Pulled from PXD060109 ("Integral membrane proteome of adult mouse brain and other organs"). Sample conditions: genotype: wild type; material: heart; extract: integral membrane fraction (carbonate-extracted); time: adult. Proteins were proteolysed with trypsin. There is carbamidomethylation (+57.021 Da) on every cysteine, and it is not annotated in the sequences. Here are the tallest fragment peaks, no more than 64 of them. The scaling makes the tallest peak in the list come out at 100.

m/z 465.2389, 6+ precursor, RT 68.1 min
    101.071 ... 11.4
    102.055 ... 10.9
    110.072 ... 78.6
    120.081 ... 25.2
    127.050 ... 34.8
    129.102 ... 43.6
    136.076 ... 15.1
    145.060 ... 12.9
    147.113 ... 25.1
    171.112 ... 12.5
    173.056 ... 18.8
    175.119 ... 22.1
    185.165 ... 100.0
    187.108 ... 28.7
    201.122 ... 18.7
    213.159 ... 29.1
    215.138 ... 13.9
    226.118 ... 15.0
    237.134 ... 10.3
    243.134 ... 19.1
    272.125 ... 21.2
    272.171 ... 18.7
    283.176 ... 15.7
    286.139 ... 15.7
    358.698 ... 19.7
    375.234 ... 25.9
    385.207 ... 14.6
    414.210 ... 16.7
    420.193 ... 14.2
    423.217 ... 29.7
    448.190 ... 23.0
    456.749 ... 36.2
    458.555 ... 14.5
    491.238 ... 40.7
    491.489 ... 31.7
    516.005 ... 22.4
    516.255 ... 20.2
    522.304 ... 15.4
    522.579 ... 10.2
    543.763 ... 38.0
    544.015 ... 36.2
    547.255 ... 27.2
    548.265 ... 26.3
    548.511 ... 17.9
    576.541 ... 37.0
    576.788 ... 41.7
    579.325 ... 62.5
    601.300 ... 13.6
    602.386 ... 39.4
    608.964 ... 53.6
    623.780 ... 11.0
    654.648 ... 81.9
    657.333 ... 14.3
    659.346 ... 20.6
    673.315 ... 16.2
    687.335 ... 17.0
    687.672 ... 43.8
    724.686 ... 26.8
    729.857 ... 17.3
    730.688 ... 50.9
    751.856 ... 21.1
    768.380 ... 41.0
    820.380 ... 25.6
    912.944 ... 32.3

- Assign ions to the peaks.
  imm. Q 101.071
imm. E 102.055
imm. H 110.072
imm. F 120.081
GD-CO internal 145.060
LG internal 171.112
GD internal 173.056
y1 175.119
a2 185.165
IS internal 201.122
b2 213.159
IE-CO internal 215.138
VH internal 237.134
IE internal 243.134
GDV internal 272.125
LGD internal 286.139
y6++ 358.698
y3 375.234
b4 385.207
y7-H2O++ 414.210
y7++ 423.217
y11+++ 458.555
y4 522.304
y13+++ 547.255
y5 579.325
y15+++ 608.964
y16+++ 654.648
y11++ 687.335
y17+++ 687.672
y18+++ 730.688
y12++ 751.856
y19+++ 768.380
y13++ 820.380
y15++ 912.944

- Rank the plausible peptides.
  {"VLGDVIEVHGKHEERQDEHGFISR": "99%"}

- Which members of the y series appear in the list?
  y1, y3, y4, y5, y6, y7, y11, y12, y13, y15, y16, y17, y18 and y19.

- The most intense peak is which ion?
  At m/z 185.165: a2, corresponding to the first 2 residues (VL), charge 1+, minus CO.

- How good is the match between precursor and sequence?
  The m/z should be 465.2389 in theory, so the error is +0.1 ppm.